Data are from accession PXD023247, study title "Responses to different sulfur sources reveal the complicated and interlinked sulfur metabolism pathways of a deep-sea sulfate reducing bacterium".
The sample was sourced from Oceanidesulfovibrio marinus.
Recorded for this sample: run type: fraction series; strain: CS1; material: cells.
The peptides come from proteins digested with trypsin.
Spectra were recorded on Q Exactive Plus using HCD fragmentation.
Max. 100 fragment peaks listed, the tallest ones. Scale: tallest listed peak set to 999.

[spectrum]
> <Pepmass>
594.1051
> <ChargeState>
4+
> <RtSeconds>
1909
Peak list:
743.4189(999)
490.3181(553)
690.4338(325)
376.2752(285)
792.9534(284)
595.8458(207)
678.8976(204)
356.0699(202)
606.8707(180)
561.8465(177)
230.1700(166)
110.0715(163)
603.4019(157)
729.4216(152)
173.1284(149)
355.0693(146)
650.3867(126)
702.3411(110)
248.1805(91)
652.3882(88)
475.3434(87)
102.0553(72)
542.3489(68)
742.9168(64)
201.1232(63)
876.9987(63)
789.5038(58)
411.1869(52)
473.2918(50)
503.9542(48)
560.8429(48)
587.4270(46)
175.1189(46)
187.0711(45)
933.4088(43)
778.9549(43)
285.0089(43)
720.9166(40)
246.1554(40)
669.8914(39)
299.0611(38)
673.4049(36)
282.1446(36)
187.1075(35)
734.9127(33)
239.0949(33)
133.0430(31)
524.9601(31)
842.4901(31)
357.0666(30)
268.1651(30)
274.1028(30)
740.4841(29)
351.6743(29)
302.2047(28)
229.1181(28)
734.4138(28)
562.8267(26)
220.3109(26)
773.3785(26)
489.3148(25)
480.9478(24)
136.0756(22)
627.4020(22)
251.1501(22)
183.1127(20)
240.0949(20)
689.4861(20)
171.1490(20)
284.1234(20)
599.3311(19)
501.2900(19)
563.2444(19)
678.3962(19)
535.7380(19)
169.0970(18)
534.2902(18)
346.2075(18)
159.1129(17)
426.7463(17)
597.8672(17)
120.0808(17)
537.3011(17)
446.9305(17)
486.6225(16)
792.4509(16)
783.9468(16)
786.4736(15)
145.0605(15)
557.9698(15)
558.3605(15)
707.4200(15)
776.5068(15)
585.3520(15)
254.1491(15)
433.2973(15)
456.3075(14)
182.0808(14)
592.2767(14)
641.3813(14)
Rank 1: (tmt)-K(tmt)PINATESGEVVSLNK(tmt)
P(correct): 99%
Lower-ranked matches: none
Modified residues: a TMT 6/10/11-plex tag on the N-terminus, a TMT 6/10/11-plex tag on K1 and a TMT 6/10/11-plex tag on K16
Elemental formula: C96[13C]12H184N23[15N]3O32
Calculated mass: 2372.3884 Da
Explained intensity: 60%
Cleavages seen: 12 of 15
Observed mass: 2372.391 Da
Fragment assignments: y1 (376.2752), y2 (490.3181), y3 (603.4019), y3++ (302.2047), y4 (690.4338), y5 (789.5038), b1 (587.4270), b4++ (456.3075), b6++ (542.3489), b7++ (606.8707), b8++ (650.3867), b9++ (678.8976), b10++ (743.4189), b11++ (792.9534), b12++ (842.4901), y2-NH3 (473.2918), y4-NH3 (673.4049), b7-H2O++ (597.8672), b8-H2O++ (641.3813), b9-H2O++ (669.8914), b10-H2O++ (734.4138), b11-H2O++ (783.9468), b13-H2O++ (876.9987), SG internal (145.0605), VS-CO internal (159.1129), VS-H2O internal (169.0970), SL-CO internal (173.1284), SL-H2O internal (183.1127), GE internal (187.0711), VS internal (187.1075), SL internal (201.1232), EV internal (229.1181), ESG internal (274.1028), imm(E) (102.0553), whole tag (230.1700), b10-H2O++ isotope (734.9127)